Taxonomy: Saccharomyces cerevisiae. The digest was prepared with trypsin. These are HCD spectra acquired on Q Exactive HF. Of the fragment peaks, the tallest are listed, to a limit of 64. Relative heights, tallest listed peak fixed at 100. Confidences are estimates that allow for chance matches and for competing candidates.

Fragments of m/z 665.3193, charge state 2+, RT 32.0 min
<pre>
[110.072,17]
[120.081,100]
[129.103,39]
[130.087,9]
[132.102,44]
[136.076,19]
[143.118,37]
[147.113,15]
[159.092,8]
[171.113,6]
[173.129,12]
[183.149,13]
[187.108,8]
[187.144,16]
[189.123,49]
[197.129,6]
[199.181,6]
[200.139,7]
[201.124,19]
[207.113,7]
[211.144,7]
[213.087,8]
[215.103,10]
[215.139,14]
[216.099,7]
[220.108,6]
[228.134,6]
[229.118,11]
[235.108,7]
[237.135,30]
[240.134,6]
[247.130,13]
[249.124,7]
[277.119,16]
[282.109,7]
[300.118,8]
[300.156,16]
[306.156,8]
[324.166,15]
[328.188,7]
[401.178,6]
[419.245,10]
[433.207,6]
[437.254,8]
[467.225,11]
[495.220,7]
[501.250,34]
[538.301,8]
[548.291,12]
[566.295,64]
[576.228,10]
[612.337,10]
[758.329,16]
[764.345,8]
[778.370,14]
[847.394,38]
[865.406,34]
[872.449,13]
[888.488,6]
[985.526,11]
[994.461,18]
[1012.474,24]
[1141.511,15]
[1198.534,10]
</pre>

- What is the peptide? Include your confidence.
  VHSIEPDSFEGL [99%]

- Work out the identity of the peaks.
  110.072	H immonium
120.081	F immonium
132.102	y1
171.113	y2-H2O
173.129	int SI-CO
189.123	y2
201.124	int SI
207.113	int SF-CO
213.087	int PD
235.108	int SF
237.135	b2
249.124	int FE-CO
277.119	int FE
282.109	int PDS-H2O
300.118	int PDS
300.156	y3-H2O
306.156	b3-H2O
324.166	b3
419.245	b4-H2O
433.207	b8^2
437.254	b4
467.225	int HSIE
538.301	a5
566.295	b5
576.228	int PDSFE
764.345	y7
778.370	b7
847.394	b8-H2O
865.406	b8
994.461	b9-H2O
1012.474	b9
1141.511	b10
1198.534	b11

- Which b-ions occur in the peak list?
  b2, b3, b4, b5, b7, b8, b9, b10 and b11.